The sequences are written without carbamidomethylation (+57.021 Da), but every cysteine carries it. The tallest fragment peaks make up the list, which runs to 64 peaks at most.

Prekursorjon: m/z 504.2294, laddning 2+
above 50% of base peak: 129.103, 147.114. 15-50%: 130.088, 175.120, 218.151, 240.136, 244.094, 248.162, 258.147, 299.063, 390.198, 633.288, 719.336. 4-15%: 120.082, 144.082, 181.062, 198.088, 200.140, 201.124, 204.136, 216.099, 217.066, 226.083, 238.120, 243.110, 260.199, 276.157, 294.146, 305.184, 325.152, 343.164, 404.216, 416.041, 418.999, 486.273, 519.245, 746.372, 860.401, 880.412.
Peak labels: 147.114: y1 | 276.157: y2 | 390.198: y3 | 519.245: y4 | 633.288: y5 | 746.372: y6 | 129.103: y1-H2O | 130.088: y1-NH3 | 258.147: y2-H2O | 198.088: b2-CH4SO
Match: M[+15.9949]NLNENEK
Confidence: firm, 99%
Mods: oxidation on M1
Theoretical neutral mass: 1006.4390 Da
Mass error: +5.2 ppm
Bonds covered: 6 of 7
Neutral mass: 1006.444 Da
Order taken from the database: M1-N2

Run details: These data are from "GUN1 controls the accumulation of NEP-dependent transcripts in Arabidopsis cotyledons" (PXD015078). Sample origin: Arabidopsis thaliana. The sample: strain: Col-0; genotype: wild type; material: seedlings (cotyledons); treatment: lincomycin; time: 6 days after sowing; extract: soluble protein fraction. Proteins were cut into peptides with trypsin. Instrument = Q Exactive.